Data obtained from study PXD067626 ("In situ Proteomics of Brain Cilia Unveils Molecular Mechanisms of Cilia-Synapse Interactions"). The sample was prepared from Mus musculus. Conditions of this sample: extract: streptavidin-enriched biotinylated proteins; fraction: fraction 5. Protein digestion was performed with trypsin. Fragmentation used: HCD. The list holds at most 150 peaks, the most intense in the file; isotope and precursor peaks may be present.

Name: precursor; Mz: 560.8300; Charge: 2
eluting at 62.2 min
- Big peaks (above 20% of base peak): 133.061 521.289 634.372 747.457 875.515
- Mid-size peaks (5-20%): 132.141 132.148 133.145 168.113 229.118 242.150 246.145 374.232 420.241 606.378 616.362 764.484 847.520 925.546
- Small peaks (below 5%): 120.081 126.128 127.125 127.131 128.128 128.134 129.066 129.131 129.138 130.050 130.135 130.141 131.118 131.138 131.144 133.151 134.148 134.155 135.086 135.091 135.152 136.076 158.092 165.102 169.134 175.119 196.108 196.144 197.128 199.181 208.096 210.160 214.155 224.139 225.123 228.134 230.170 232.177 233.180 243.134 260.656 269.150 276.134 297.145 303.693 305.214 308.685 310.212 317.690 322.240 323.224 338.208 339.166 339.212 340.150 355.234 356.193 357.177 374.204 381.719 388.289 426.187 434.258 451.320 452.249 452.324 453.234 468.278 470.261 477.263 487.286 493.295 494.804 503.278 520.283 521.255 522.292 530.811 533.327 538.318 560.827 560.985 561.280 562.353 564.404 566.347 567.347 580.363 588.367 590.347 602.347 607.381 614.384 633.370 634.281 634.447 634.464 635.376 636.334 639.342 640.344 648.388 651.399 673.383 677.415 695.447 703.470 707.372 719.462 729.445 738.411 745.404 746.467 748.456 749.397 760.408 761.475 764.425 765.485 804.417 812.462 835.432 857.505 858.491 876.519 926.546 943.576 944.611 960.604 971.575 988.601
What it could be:
  [TMTpro]-DTILQLN: 99%
Error: -0.5 ppm
Backbone bonds with an ion: 6 of 6
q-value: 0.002
Neutral mass: 1119.645 Da
Specificity: one end was not made by the enzyme
Residues whose order the peaks leave open: none
Matched peaks: reporter ion = 126.13, reporter ion = 127.13, reporter ion = 127.13, reporter ion = 128.13, reporter ion = 128.13, reporter ion = 129.13, reporter ion = 129.14, reporter ion = 130.14, reporter ion = 130.14, reporter ion = 131.14, reporter ion = 131.14, reporter ion = 132.14, reporter ion = 132.15, reporter ion = 133.15, reporter ion = 133.15, reporter ion = 134.15, reporter ion = 134.16, reporter ion = 135.15, int. LQ-CO = 214.16, y2-H2O = 228.13, y2-NH3 = 229.12, int. LQ = 242.15, y2 = 246.15, intact tag = 305.21, int. ILQ = 355.23, y3-H2O = 356.19, y3-NH3 = 357.18, y3 = 374.20, b1 = 420.24, y4-NH3 = 470.26, y4 = 487.29, a2 = 493.30, b2-H2O = 503.28, b2 = 521.29, b2 13C = 522.29, prec++ = 560.83, a3 = 606.38, a3 13C = 607.38, b3-H2O = 616.36, b3 = 634.37, b3 13C = 635.38, a4 = 719.46, b4-H2O = 729.45, b4 = 747.46, b4 13C = 748.46, a5 = 847.52, b5-H2O = 857.51, b5-NH3 = 858.49, b5 = 875.52, b5 13C = 876.52, a6 = 960.60, b6-NH3 = 971.58, b6 = 988.60